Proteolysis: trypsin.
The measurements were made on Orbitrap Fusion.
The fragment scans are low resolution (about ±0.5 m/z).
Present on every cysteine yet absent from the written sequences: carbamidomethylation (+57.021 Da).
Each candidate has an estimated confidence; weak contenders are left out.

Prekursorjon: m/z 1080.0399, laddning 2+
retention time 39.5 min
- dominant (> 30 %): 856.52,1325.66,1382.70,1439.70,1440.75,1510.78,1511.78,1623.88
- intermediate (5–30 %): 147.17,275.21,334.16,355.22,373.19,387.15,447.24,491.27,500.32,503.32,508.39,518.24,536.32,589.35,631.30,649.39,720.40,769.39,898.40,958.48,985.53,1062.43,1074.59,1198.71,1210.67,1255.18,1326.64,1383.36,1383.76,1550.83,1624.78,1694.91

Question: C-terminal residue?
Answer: Residue: lysine (K).

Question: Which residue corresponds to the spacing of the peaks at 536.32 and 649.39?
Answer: The gap is 113.07, which matches leucine or isoleucine (L/I), residue mass 113.08.

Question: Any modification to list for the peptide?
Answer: None to report.

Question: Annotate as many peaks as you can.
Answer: 147.17 is y1; 334.16 is b3-H2O; 447.24 is b4-H2O; 508.39 is a5; 518.24 is b5-H2O; 536.32 is b5; 631.30 is b6-H2O; 649.39 is b6; 720.40 is b7; 769.39 is y7; 856.52 is y8; 985.53 is y9; 1210.67 is y11-H2O; 1325.66 is y12; 1326.64 is y12 13C; 1382.70 is y13; 1439.70 is y14; 1440.75 is y14 13C; 1510.78 is y15; 1511.78 is y15 13C; 1623.88 is y16; 1624.78 is y16 13C; 1694.91 is y17

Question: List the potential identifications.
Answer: YSTLAIAGGPGWESSGTYTIK [almost certain, 99%]